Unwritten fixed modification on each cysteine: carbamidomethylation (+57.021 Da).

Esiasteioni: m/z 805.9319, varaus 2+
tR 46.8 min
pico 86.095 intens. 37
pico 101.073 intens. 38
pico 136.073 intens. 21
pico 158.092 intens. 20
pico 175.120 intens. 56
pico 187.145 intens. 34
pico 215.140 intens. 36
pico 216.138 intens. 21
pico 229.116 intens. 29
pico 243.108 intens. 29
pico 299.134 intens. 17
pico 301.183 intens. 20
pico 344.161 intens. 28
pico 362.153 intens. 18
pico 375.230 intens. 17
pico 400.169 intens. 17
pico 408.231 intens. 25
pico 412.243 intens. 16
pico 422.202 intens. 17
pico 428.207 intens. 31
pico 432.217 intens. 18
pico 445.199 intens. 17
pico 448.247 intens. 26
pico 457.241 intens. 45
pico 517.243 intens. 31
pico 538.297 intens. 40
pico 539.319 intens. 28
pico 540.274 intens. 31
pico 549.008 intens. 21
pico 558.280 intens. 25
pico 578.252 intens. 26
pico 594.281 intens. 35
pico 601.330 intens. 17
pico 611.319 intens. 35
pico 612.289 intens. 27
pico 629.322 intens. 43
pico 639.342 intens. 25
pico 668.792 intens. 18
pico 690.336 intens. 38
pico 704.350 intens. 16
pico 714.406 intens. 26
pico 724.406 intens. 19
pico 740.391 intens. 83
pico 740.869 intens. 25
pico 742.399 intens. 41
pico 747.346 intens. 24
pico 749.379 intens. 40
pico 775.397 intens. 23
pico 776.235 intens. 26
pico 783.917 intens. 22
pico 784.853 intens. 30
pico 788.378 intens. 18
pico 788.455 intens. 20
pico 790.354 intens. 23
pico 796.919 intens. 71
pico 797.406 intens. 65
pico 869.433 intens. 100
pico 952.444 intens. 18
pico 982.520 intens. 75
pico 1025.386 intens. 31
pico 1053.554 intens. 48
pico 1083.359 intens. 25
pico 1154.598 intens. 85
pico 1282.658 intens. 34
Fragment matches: {"imm(L/I)": 86.10, "imm(Y)": 136.07, "y1-NH3": 158.09, "y1": 175.12, "a2": 187.15, "b2": 215.14, "internal GGQ": 243.11, "y3": 375.23, "b5": 457.24, "y4": 538.30, "b6-H2O": 540.27, "b6": 558.28, "a7": 601.33, "b7-H2O": 611.32, "b7-NH3": 612.29, "b7": 629.32, "y5": 639.34, "y13-NH3++": 690.34, "b8-H2O": 724.41, "y6": 740.39, "y14-NH3++": 740.87, "b8": 742.40, "y14++": 749.38, "p-H2O++": 796.92, "p-NH3++": 797.41, "y7": 869.43, "y8": 982.52, "y9": 1053.55, "y10": 1154.60, "y11": 1282.66}
First choice: ITGGQTAIETTYVTR
Probability: 90%
Not ruled out: nothing close
Monoisotopic mass: 1609.8312 Da | Mass error: +11.2 ppm | Bond coverage: 12 of 14 | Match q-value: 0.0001 | Neutral mass: 1609.849 Da

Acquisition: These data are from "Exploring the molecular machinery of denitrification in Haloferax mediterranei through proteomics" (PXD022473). Source species: Haloferax mediterranei ATCC 33500. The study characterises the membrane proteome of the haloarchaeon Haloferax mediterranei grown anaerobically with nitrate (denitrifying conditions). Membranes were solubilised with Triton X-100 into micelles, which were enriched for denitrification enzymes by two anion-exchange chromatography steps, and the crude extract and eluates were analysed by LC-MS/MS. Experimental condition: strain: R-4 (ATCC 33500); material: membrane fraction (detergent micelles); genotype: wild type; treatment: anaerobic with 50 mM nitrate (denitrifying); time: 6 days anaerobic incubation; medium: 20% salt water with 0.5% yeast extract; extract: Triton X-100 solubilised membrane proteins; method: reversed-phase peptide LC, positive ESI QTOF, Auto MS/MS. Peptides were produced with trypsin as the protease. Which fragmentation method? CID.